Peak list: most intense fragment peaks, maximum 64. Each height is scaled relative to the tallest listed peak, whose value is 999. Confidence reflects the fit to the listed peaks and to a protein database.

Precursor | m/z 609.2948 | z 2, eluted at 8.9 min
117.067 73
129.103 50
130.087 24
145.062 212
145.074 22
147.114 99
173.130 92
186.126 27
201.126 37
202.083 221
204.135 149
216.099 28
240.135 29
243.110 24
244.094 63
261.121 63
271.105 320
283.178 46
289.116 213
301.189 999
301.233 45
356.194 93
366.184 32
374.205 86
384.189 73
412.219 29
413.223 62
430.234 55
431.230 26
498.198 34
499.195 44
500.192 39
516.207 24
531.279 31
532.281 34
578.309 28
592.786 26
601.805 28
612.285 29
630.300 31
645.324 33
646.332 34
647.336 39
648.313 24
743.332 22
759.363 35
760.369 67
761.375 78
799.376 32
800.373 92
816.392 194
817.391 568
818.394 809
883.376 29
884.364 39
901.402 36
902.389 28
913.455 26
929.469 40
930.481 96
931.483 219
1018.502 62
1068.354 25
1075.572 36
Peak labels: 301.189 [y3] | 271.105 [b4-H2O] | 202.083 [b3] | 289.116 [b4] | 145.062 [b2] | 816.392 [y8] | 204.135 [y2] | 147.114 [y1] | 173.130 [int. SI-CO] | 117.067 [a2] | 384.189 [b5-H2O] | 261.121 [a4] | 430.234 [y4] | 129.103 [y1-H2O] | 283.178 [y3-H2O] | 929.469 [y9] | 201.126 [int. SI] | 759.363 [y7] | 645.324 [y6] | 531.279 [y5] | 412.219 [y4-H2O] | 216.099 [int. NT] | 186.126 [y2-H2O] | 130.087 [y1-NH3]
Matches: {"SGGSIGNNTEPGK": "99%"}
Mods: none | Share of listed intensity explained: 50% | Bond coverage: 11 of 12 | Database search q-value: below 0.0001 | Precursor neutral mass: 1216.575 Da

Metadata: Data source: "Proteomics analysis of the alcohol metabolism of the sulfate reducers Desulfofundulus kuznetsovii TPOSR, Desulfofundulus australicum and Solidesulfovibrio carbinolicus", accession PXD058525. Experimental condition: material: cells; genotype: wild type; treatment: electron donor: methanol; dose: 20 mM; medium: sulfate basal medium with cobalt and vitamin B12; time: mid-exponential phase. Digest: trypsin. Tandem mass spectra were obtained on Orbitrap Exploris 480 by means of HCD fragmentation.